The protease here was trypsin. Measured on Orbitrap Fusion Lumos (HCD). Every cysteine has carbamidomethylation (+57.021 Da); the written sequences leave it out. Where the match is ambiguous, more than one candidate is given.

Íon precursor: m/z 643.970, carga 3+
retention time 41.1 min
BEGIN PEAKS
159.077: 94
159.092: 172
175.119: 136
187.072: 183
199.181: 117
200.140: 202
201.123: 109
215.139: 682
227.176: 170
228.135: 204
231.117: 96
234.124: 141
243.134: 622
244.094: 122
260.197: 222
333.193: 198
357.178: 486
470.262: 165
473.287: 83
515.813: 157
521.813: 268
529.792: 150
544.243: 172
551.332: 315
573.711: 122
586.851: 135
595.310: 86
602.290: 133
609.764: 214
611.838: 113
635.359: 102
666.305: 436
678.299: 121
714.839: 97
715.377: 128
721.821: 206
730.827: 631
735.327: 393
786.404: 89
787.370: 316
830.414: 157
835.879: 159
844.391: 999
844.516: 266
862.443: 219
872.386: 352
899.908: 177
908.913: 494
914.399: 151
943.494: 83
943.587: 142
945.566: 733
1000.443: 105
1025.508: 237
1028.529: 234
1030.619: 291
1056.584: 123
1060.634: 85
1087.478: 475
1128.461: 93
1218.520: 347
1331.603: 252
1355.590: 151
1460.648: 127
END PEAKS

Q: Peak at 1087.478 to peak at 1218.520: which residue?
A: The spacing of 131.042 matches methionine (M), whose residue mass is 131.040.

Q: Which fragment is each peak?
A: 159.09 [imm(W)], 200.14 [int. NL-28], 215.14 [a2], 228.14 [int. NL], 243.13 [b2], 244.09 [int. EN], 333.19 [y2], 357.18 [b3], 470.26 [b4], 544.24 [y9^2], 609.76 [y10^2], 666.31 [y11^2], 678.30 [y5], 721.82 [y12-18^2], 730.83 [y12^2], 735.33 [y6], 787.37 [y13^2], 835.88 [y14-17^2], 844.39 [y14^2], 872.39 [y7], 899.91 [y15-18^2], 908.91 [y15^2], 1000.44 [y8], 1087.48 [y9], 1218.52 [y10], 1331.60 [y11], 1460.65 [y12]

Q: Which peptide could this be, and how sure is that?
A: IENLELMSQHGCNAWK [99%]
Likely co-fragmented peptide: DAASVDKVLELK (2+), giving 187.07 [b2], 260.20 [y2], 786.40 [b8], 844.52 [y7], 943.59 [y8], 1028.53 [b10], 1030.62 [y9]